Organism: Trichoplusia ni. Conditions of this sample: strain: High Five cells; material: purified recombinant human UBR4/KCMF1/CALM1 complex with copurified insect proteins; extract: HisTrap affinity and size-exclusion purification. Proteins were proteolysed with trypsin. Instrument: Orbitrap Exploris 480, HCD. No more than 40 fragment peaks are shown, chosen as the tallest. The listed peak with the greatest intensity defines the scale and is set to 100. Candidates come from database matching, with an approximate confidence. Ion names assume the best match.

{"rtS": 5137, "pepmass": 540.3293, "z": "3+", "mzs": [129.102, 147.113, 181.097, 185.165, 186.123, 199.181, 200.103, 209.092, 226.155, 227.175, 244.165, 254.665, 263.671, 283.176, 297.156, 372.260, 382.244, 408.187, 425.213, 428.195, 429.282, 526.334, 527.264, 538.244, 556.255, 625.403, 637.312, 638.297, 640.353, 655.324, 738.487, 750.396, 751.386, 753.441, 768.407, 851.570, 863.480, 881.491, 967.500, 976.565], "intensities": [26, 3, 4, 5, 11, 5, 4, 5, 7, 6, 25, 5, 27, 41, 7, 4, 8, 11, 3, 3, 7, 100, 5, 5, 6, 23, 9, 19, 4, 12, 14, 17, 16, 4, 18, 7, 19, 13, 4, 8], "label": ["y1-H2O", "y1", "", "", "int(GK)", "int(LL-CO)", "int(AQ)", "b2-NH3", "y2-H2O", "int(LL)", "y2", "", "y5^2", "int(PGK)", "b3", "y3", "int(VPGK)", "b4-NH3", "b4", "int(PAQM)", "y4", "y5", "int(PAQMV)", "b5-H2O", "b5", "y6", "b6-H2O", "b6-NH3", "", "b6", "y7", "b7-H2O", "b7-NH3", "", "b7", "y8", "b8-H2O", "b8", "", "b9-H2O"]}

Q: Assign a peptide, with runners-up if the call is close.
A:
- QPAQMVLLIVPGKPK [0.99]

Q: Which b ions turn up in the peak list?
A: b3, b4, b5, b6, b7 and b8.

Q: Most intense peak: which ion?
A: m/z 526.334 is assigned as y5, that is, the last 5 residues (PGKPK), charge 1+.

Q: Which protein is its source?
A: Proline-, glutamic acid- and leucine-rich protein 1-like isoform X1 (LOC113497688, A0A7E5VXV9), residues 618 to 632.

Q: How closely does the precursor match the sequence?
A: The theoretical value, m/z 540.3286, yields a relative error of +1.3 ppm.